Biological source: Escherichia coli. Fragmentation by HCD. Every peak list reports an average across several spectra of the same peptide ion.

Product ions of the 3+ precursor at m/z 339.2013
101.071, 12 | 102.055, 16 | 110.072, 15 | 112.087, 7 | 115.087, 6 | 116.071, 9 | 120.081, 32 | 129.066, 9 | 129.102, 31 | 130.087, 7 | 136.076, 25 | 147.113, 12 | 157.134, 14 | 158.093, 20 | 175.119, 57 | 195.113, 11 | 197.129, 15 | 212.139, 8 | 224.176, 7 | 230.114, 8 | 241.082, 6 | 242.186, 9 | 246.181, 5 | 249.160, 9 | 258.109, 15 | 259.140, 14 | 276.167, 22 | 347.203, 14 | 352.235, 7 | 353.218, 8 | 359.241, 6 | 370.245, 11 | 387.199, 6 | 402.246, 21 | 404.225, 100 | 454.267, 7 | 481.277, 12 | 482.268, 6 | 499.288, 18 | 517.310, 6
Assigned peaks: 101.071 = imm. Q; 102.055 = imm. E; 112.087 = imm. R-NH3; 129.066 = internal GA; 158.093 = y1-NH3+; 175.119 = y1+; 224.176 = b2-H2O+; 230.114 = internal GAT; 242.186 = b2+; 258.109 = internal QE; 259.140 = y2-NH3+; 276.167 = y2+; 347.203 = y3+; 352.235 = b3-H2O+; 353.218 = b3-NH3+; 370.245 = b3+; 387.199 = y4-NH3+; 404.225 = y4+; 481.277 = b4-H2O+; 499.288 = b4+; 517.310 = y5+
Best match: KLQELGATR
Confidence: 99%
Next best: none found
Chemical formula: C43H78N14O14 | Share of listed intensity explained: 60% | Cleavages seen: 7 of 8 | Residues the ladder does not order: K1-L2